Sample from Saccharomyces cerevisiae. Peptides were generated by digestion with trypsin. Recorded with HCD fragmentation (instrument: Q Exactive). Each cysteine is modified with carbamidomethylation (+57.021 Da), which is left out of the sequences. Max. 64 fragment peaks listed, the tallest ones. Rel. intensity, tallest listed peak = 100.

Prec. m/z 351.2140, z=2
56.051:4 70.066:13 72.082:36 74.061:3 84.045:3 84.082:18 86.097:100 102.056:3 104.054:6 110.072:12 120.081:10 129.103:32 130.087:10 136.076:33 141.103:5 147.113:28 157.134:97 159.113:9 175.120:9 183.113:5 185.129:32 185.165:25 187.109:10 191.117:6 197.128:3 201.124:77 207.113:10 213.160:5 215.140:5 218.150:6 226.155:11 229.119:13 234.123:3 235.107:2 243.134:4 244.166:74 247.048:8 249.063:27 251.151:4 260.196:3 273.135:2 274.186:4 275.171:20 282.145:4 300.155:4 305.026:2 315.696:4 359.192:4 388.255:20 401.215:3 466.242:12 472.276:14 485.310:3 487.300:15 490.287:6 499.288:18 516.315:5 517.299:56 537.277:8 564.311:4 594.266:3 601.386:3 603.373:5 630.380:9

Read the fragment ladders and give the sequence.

Precursor: m/z 351.2140; charge: 2+; neutral mass: 700.413 Da.

y-ion series, C-terminus onward, starting at 19.018 (water plus a proton):
y1 147.113: +128.095 = K
y2 218.150: +71.037 = A
y3 275.171: +57.021 = G
y4 388.255: +113.084 = L/I
y5 517.299: +129.044 = E
y6 630.380: +113.081 = L/I
From the last y ion to the intact peptide (MH+): 71.04 = A

The assignment is ALEIGAK, and calculation gives its mass as 700.412 Da. The masses do not tell L from I, so that choice is not read from the ladders.

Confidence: almost certain, 99%
Assignments: 84.045 (imm E-18), 84.082 (imm K-17), 86.097 (imm L/I), 102.056 (imm E), 129.103 (y1-18), 130.087 (y1-17), 147.113 (y1), 157.134 (a2), 185.129 (b2), 201.124 (y2-17), 215.140 (internal LE-28), 218.150 (y2), 243.134 (internal LE), 275.171 (y3), 282.145 (internal EIG-18), 300.155 (internal EIG), 315.696 (y6(2+)), 388.255 (y4), 499.288 (y5-18), 517.299 (y5), 630.380 (y6)